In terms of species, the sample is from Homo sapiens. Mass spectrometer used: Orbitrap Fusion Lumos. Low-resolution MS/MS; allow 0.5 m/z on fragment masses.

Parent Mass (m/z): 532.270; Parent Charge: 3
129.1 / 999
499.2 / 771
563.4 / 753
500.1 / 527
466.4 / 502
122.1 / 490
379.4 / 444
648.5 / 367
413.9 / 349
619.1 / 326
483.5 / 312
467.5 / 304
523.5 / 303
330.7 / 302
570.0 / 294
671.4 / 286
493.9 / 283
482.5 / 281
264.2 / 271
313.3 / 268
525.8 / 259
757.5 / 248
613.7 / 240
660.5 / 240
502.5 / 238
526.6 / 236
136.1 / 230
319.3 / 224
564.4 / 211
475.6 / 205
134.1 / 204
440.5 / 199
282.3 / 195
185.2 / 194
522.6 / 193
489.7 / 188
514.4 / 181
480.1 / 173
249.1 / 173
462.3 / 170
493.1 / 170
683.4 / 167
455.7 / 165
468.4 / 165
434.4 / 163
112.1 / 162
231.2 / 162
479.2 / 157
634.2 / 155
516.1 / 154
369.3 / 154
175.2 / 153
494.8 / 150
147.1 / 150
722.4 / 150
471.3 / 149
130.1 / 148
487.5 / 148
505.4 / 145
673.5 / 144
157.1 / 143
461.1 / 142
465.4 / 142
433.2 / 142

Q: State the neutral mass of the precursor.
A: 1593.788 Da, from (m/z − 1.00728) × 3.

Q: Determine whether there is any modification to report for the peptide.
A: Modified: yes (phosphorylation on S7).

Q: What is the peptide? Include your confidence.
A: TEKPSKS(ph)PPPPPPR
Conf.: 0.90
Competing matches: TEKPS(ph)KSPPPPPPR, probability 0.05
The peaks do not settle the modification site.

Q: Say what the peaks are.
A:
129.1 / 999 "none"
499.2 / 771 "none"
563.4 / 753 "y5"
500.1 / 527 "none"
466.4 / 502 "y4"
122.1 / 490 "none"
379.4 / 444 "y7++"
648.5 / 367 "none"
413.9 / 349 "y8-H3PO4++"
619.1 / 326 "y11++"
483.5 / 312 "none"
467.5 / 304 "none"
523.5 / 303 "none"
330.7 / 302 "y6++"
570.0 / 294 "none"
671.4 / 286 "b6"
493.9 / 283 "none"
482.5 / 281 "none"
264.2 / 271 "none"
313.3 / 268 "none"
525.8 / 259 "none"
757.5 / 248 "y7"
613.7 / 240 "none"
660.5 / 240 "y6"
502.5 / 238 "none"
526.6 / 236 "none"
136.1 / 230 "none"
319.3 / 224 "none"
564.4 / 211 "y5 13C"
475.6 / 205 "none"
134.1 / 204 "none"
440.5 / 199 "none"
282.3 / 195 "none"
185.2 / 194 "none"
522.6 / 193 "none"
489.7 / 188 "none"
514.4 / 181 "none"
480.1 / 173 "none"
249.1 / 173 "none"
462.3 / 170 "none"
493.1 / 170 "none"
683.4 / 167 "none"
455.7 / 165 "none"
468.4 / 165 "none"
434.4 / 163 "none"
112.1 / 162 "none"
231.2 / 162 "b2"
479.2 / 157 "none"
634.2 / 155 "none"
516.1 / 154 "none"
369.3 / 154 "y3"
175.2 / 153 "y1"
494.8 / 150 "none"
147.1 / 150 "none"
722.4 / 150 "none"
471.3 / 149 "none"
130.1 / 148 "none"
487.5 / 148 "none"
505.4 / 145 "none"
673.5 / 144 "none"
157.1 / 143 "none"
461.1 / 142 "none"
465.4 / 142 "none"
433.2 / 142 "none"